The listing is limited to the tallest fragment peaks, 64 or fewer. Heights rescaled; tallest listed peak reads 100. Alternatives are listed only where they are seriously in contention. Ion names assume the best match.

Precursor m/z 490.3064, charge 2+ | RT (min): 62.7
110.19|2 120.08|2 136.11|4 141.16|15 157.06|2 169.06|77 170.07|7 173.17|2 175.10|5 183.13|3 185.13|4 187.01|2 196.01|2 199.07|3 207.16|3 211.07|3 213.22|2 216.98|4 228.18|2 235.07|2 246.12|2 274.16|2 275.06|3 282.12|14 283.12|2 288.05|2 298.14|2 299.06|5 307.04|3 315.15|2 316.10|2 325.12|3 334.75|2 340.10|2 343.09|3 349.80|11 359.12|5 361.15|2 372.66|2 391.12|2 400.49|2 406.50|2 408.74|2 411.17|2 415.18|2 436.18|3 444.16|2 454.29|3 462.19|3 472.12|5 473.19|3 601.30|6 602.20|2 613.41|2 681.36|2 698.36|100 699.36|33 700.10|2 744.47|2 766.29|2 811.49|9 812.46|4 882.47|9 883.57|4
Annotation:
m/z 175.10: y1 +R
m/z 288.05: y2 +L
m/z 359.12: y3 +A
m/z 601.30: y5 +LE
m/z 698.36: y6 +P
m/z 349.80: y6²⁺
m/z 811.49: y7 +I
m/z 882.47: y8 +A
m/z 169.06: b2 +PA
m/z 282.12: b3 +I
m/z 157.06: y1-H2O
m/z 681.36: y6-NH3
m/z 141.16: a2
m/z 602.20: y5 13C
m/z 699.36: y6 13C
m/z 812.46: y7 13C
m/z 883.57: y8 13C
Proposed peptide: PAIPLEALR
Confidence in the match: good
Calculated mass: 978.5862 Da | Mass error: +12.3 ppm | Cleavages seen: 7 of 8 | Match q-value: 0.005 | Taxon: Homo sapiens | Precursor neutral mass: 978.598 Da | Stretches of unproven order: L5-E6

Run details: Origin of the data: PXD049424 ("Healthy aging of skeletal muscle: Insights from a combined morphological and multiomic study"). Derived from Homo sapiens. Conditions of this sample: material: skeletal muscle biopsy; clinical group: healthy (no neuromuscular disorder); extract: whole tissue protein lysate, tryptic digest. Proteolysis: trypsin. Spectra were acquired by HCD fragmentation; the instrument was Orbitrap Fusion Lumos. Low-resolution MS/MS; allow 0.5 m/z on fragment masses.